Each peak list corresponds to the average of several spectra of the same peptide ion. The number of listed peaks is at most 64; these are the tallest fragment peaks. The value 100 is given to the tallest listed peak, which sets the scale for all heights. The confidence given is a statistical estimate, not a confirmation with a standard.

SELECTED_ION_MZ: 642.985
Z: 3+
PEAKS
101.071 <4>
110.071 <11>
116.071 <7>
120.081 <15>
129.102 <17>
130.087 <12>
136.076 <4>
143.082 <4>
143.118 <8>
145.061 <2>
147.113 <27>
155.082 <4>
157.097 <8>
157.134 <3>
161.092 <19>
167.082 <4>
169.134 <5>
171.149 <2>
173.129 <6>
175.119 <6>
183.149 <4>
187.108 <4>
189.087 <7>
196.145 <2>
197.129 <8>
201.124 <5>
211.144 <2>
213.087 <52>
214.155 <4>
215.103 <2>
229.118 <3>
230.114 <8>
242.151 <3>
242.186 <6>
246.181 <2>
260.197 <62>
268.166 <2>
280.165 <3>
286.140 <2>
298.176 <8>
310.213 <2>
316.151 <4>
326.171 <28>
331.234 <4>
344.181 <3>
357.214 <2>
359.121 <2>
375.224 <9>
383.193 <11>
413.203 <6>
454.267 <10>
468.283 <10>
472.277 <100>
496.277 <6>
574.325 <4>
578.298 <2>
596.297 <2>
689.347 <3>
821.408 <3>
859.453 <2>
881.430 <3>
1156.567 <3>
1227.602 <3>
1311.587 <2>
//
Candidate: TSPSIDVAFQAVDQDALK with a sodium ion in place of a proton (+21.982 Da); the site is not settled
ID confidence: almost certain
Organism: Escherichia coli
Fragment ions:
- y1, 147.113
- y2, 260.197
- y3, 331.234
- y5, 574.325
- y8, 881.430
- y10, 1156.567
- y11, 1227.602
- y15^2, 821.408
- b2, 189.087
- b3, 286.140
- y1-H2O, 129.102
- y1-NH3, 130.087
- y2-H2O, 242.186
- a2, 161.092
- PSI-H2O internal, 280.165
- PSI internal, 298.176
- SID internal, 316.151
- PSID internal, 413.203
- Imm-Q, 101.071
- Imm-F, 120.081

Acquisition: Material from Escherichia coli was analysed. Fragmentation: HCD.